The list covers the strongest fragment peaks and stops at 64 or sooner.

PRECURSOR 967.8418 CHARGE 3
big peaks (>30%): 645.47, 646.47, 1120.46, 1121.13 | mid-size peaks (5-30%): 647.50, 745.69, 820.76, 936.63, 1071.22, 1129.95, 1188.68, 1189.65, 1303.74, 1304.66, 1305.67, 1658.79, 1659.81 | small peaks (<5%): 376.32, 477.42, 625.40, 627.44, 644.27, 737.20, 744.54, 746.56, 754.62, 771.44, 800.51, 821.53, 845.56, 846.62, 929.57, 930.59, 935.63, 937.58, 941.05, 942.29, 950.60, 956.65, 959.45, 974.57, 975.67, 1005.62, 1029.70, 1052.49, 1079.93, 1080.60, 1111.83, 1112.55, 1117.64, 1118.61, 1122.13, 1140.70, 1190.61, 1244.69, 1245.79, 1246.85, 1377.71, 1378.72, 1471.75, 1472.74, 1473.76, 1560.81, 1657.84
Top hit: (+229.16)-LDPTC(+57.02)LGMADPASVGNVETVPATK(+229.16)
Chance of being right: 99%
Not ruled out: n/a
Elemental formula: C119[13C]8H211N29[15N]2O41S2
Monoisotopic mass: 2900.5029 Da
Cleavages seen: 12 of 23
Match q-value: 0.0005
Protein: G protein-regulated inducer of neurite outgrowth 1 (GPRIN1, Q7Z2K8)
Organism: Homo sapiens
Neutral mass: 2900.504 Da
Order not fixed by the main ion series: L1-L6, G7-M8, P11-A12, S13-V14, G15-V17, P21-A22
Annotated peaks:
  376.32 y1
  477.42 y2
  645.47 y4
  744.54 y5
  845.56 y6
  974.57 y7
  1244.69 y10
  929.57 b6
  1117.64 b8
  1188.68 b9
  1303.74 b10
  1471.75 b12
  1657.84 b14
  956.65 y7-H2O
  1120.46 b20-H2O++
  646.47 y4 13C
  846.62 y6 13C

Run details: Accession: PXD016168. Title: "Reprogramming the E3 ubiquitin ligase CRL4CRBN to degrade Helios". The origin of the sample is Homo sapiens. The proteins had been digested by trypsin. Spectra were acquired by CID fragmentation; the instrument was Orbitrap Fusion Lumos. Low-resolution MS/MS; allow 0.5 m/z on fragment masses.